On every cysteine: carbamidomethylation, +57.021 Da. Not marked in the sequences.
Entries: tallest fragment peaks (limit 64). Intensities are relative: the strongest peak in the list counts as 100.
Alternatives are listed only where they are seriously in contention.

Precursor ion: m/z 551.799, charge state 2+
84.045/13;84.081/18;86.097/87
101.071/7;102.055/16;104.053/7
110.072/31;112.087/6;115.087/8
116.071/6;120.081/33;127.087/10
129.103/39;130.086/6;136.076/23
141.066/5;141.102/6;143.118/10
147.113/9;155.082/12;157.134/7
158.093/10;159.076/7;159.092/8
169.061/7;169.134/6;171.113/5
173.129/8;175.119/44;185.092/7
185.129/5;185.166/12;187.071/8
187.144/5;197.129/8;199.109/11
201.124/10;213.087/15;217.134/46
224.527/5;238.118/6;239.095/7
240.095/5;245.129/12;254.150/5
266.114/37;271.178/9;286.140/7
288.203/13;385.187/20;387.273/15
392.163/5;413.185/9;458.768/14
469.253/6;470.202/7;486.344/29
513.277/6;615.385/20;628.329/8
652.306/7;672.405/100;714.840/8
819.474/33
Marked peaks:
| m/z | ion |
|---|---|
| 84.045 | imm E-H2O |
| 86.097 | imm L/I |
| 102.055 | a1 |
| 112.087 | imm R-NH3 |
| 120.081 | imm F |
| 127.087 | internal GP-CO |
| 155.082 | internal GP |
| 158.093 | y1-NH3 |
| 159.076 | a2 |
| 169.061 | b2-H2O |
| 175.119 | y1 |
| 187.071 | b2 |
| 217.134 | internal PF-CO |
| 245.129 | internal PF |
| 266.114 | b3-H2O |
| 271.178 | y2-NH3 |
| 286.140 | internal GEV |
| 288.203 | y2 |
| 387.273 | y3 |
| 413.185 | b4-H2O |
| 458.768 | y8^2 |
| 470.202 | b5-H2O |
| 486.344 | y4 |
| 615.385 | y5 |
| 672.405 | y6 |
| 819.474 | y7 |
Candidate sequences:
#1 EGPFGEVVLR (secure, 99%)
Calculated monoisotopic mass: 1101.5819 Da
Intensity explained: 62%
Bonds covered: 8 of 9
Species: Streptomyces peucetius
Observed mass: 1101.583 Da
Residues whose order the peaks leave open: E1-G2

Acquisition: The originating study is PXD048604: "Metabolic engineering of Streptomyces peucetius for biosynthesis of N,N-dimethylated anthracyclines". organism=Streptomyces peucetius subsp. caesius. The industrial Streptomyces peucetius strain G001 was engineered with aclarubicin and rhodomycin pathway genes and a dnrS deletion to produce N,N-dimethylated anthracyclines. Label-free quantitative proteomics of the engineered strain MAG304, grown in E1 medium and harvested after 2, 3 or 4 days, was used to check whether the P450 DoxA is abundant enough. For digestion, trypsin was used. The peptide ions were fragmented by HCD; the mass spectrometer was Q Exactive HF.